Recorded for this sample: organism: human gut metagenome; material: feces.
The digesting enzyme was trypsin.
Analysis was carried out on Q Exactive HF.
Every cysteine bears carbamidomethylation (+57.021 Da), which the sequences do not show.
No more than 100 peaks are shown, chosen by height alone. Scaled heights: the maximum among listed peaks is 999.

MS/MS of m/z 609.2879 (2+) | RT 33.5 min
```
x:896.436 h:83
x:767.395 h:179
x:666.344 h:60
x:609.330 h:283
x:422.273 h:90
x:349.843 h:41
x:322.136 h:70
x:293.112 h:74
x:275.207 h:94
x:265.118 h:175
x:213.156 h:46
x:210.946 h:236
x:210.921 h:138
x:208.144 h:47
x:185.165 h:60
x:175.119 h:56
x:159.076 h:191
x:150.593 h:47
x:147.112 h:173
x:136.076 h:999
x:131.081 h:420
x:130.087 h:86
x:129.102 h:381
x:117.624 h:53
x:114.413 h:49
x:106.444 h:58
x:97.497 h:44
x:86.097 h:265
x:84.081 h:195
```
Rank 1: SAYETDEFKK, firm, 99%
PTMs: none
Calculated monoisotopic mass: 1216.5612 Da
Mass error: +0.1 ppm
Intensity explained: 70%
Backbone bonds with an ion: 7 of 9
Precursor neutral mass: 1216.561 Da
Order taken from the database: S1-A2, D6-E7
Peaks accounted for: 136.076 immonium Y, 131.081 a2, 129.102 y1-H2O, 84.081 immonium K-NH3, 159.076 b2, 767.395 y6, 265.118 internal YE-CO, 147.112 y1, 275.207 y2, 422.273 y3, 130.087 y1-NH3, 896.436 y7, 293.112 internal YE, 322.136 b3, 666.344 y5